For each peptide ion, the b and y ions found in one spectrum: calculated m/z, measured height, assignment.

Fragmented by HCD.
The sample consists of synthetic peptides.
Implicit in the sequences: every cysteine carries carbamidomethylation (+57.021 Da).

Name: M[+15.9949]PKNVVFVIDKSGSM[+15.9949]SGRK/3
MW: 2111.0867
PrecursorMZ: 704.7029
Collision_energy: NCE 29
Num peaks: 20
147.113 65 y1
413.198 30 y8²⁺
416.723 29 b7²⁺
466.257 25 b8²⁺
477.245 76 y9²⁺
534.759 54 y10²⁺
591.301 26 y11²⁺
640.835 33 y12²⁺
685.370 61 b6
714.369 39 y13²⁺
738.356 49 y7
763.903 45 y14²⁺
825.388 85 y8
832.439 66 b7
833.421 20 b15²⁺
870.459 100 y16²⁺
934.507 34 y17²⁺
983.033 31 y18²⁺
1068.510 50 y10
1181.594 24 y11

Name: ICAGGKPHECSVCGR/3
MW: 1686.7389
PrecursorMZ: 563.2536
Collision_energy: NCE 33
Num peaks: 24
175.119 1 y1
232.140 3 y2
246.123 8 y4²⁺
274.122 20 b2
345.159 2 b3
369.655 1 y6²⁺
392.171 5 y3
434.176 1 y7²⁺
491.239 3 y4
502.705 8 y8²⁺
551.232 37 y9²⁺
578.271 6 y5
599.261 1 b11²⁺
615.279 5 y10²⁺
643.790 7 y11²⁺
672.301 52 y12²⁺
707.819 100 y13²⁺
738.302 13 y6
787.835 49 y14²⁺
821.409 1 b8
867.345 12 y7
1004.404 6 y8
1101.456 50 y9
1343.594 1 y12

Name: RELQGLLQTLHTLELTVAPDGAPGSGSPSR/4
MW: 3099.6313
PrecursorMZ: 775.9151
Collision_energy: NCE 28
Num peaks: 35
175.119 5 y1
349.203 2 b6²⁺
359.204 4 y3
372.685 51 y8²⁺
446.236 2 y4
503.257 5 y5
542.755 39 y12²⁺
578.273 10 y13²⁺
584.315 2 b5
590.289 8 y6
616.351 6 b16³⁺
645.370 5 b11²⁺
647.311 14 y7
695.894 10 b12²⁺
697.399 5 b6
744.363 100 y8
752.436 12 b13²⁺
799.394 3 y17²⁺
810.483 2 b7
815.401 4 y9
816.957 46 b14²⁺
872.422 18 y10
873.499 29 b15²⁺
924.023 28 b16²⁺
938.542 3 b8
973.557 12 b17²⁺
987.449 8 y11
1009.076 33 b18²⁺
1084.502 46 y12
1143.626 3 b21²⁺
1152.674 5 b10
1155.539 4 y13
1179.145 6 b22²⁺
1227.671 3 b23²⁺
1289.732 2 b11

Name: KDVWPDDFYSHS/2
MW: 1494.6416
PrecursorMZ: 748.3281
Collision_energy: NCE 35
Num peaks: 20
106.050 2 y1
243.109 99 y2
244.129 63 b2
330.141 69 y3
343.198 59 b3
484.193 5 y8²⁺
493.204 25 y4
529.277 43 b4
640.273 22 y5
741.357 3 b6
755.299 18 y6
856.384 7 b7
870.326 8 y7
967.379 100 y8
1003.452 8 b8
1153.458 18 y9
1166.515 4 b9
1252.527 2 y10
1253.547 8 b10
1367.554 5 y11

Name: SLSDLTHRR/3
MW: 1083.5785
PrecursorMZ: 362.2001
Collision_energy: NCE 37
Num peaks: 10
175.119 100 y1
201.123 26 b2
234.643 9 y3²⁺
285.167 13 y4²⁺
341.709 67 y5²⁺
399.222 8 y6²⁺
442.738 48 y7²⁺
468.279 3 y3
499.281 5 y8²⁺
569.327 6 y4

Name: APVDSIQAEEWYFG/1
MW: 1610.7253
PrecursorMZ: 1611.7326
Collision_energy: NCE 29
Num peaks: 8
383.193 19 b4
583.309 34 b6
711.367 88 b7
782.404 57 b8
911.447 52 b9
1040.490 100 b10
1226.569 41 b11
1389.632 45 b12

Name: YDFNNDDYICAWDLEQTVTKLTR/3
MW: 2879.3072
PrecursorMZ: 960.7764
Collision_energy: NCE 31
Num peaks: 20
175.119 33 y1
276.167 22 y2
279.098 25 b2
389.251 42 y3
426.166 8 b3
473.788 11 y8²⁺
517.346 16 y4
594.851 9 y10²⁺
618.393 49 y5
717.462 21 y6
745.404 26 y12²⁺
780.923 19 y13²⁺
818.509 25 y7
860.938 32 y14²⁺
946.568 37 y8
1075.611 37 y9
1188.695 37 y10
1303.081 100 b21²⁺
1489.801 25 y12
1560.838 12 y13

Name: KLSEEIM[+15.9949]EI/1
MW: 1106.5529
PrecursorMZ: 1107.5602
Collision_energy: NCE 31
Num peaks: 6
408.180 24 y3
458.261 12 b4
587.304 47 b5
700.388 100 b6
847.423 22 b7
976.466 31 b8

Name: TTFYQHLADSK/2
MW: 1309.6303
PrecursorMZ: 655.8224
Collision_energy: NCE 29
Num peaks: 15
147.113 35 y1
203.103 36 b2
234.145 100 y2
349.172 9 y3
350.171 18 b3
420.209 22 y4
481.740 13 b8²⁺
533.293 21 y5
554.775 11 y9²⁺
670.352 35 y6
798.410 18 y7
961.474 27 y8
962.473 66 b8
1077.500 13 b9
1108.542 9 y9

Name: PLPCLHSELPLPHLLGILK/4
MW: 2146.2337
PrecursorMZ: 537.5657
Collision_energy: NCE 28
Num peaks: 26
147.113 4 y1
211.144 18 b2
260.197 1 y2
359.689 2 b6²⁺
445.795 17 y8²⁺
467.726 6 b8²⁺
468.228 2 b4
497.931 2 b13³⁺
524.268 7 b9²⁺
535.625 1 b14³⁺
543.386 2 y5
550.863 4 y10²⁺
572.795 3 b10²⁺
592.327 1 b16³⁺
607.405 2 y11²⁺
614.022 1 y16³⁺
629.337 1 b11²⁺
646.373 100 y17³⁺
656.471 3 y6
684.068 7 y18³⁺
715.443 3 y13²⁺
783.972 3 y14²⁺
793.529 2 y7
890.582 9 y8
944.529 1 b17²⁺
1047.529 5 b9

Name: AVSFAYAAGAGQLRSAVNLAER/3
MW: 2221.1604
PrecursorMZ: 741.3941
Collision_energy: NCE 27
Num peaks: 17
171.113 17 b2
175.119 2 y1
258.145 14 b3
405.213 4 b4
476.250 8 b5
639.314 3 b6
657.368 11 y12²⁺
692.886 7 y13²⁺
710.351 4 b7
721.397 63 y14²⁺
756.916 70 y15²⁺
792.434 90 y16²⁺
873.966 100 y17²⁺
909.484 71 y18²⁺
983.019 30 y19²⁺
1015.564 5 y9
1026.535 67 y20²⁺

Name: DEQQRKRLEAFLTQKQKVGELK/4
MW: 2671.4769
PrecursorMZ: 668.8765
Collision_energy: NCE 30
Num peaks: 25
147.113 93 y1
260.197 98 y2
446.261 22 y4
465.293 11 y8²⁺
471.249 7 b7²⁺
539.290 15 b13³⁺
545.329 33 y5
579.846 6 y10²⁺
581.976 21 b14³⁺
592.313 7 b9²⁺
627.831 8 b10²⁺
667.361 37 b16³⁺
673.424 48 y6
701.365 39 b11²⁺
710.059 13 b17³⁺
743.082 25 b18³⁺
757.907 43 b12²⁺
801.483 34 y7
805.103 100 b20³⁺
808.431 64 b13²⁺
842.798 68 b21³⁺
872.460 75 b14²⁺
929.578 22 y8
936.508 45 b15²⁺
1000.537 10 b16²⁺

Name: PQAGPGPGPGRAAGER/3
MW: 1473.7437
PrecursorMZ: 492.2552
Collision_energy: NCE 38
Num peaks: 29
175.119 21 y1
181.095 1 y3²⁺
226.119 38 b2
252.132 1 y5²⁺
297.156 9 b3
304.162 1 y2
330.183 1 y6²⁺
354.177 2 b4
358.694 1 y7²⁺
361.183 2 y3
407.220 3 y8²⁺
432.220 2 y4
435.731 3 y9²⁺
484.257 14 y10²⁺
503.257 5 y5
508.251 1 b6
512.768 12 y11²⁺
522.273 1 b12²⁺
561.294 29 y12²⁺
586.302 1 b14²⁺
589.805 50 y13²⁺
625.323 100 y14²⁺
650.823 1 b15²⁺
662.326 1 b8
689.353 32 y15²⁺
813.433 1 y8
870.454 1 y9
967.507 1 y10
1024.528 1 y11

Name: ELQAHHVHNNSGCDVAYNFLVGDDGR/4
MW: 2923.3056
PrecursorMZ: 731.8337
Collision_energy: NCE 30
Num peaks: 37
175.119 1 y1
232.140 26 y2
309.646 3 y6²⁺
347.167 19 y3
371.193 1 b3
439.722 1 y8²⁺
462.194 8 y4
476.741 1 b8²⁺
519.216 77 y5
533.895 6 b14³⁺
566.918 3 b15³⁺
579.289 3 b5
590.597 4 b16³⁺
590.784 2 b10²⁺
618.284 88 y6
634.300 2 b11²⁺
662.811 3 b12²⁺
682.966 2 b18³⁺
716.347 3 b6
731.368 47 y7
731.989 13 b19³⁺
742.826 7 b13²⁺
800.339 80 b14²⁺
815.416 6 b7
849.874 57 b15²⁺
878.437 20 y8
885.392 100 b16²⁺
952.475 4 b8
966.924 19 b17²⁺
992.480 14 y9
1023.945 45 b18²⁺
1066.518 1 b9
1097.480 18 b19²⁺
1154.022 3 b20²⁺
1155.543 5 y10
1180.561 1 b10
1226.580 3 y11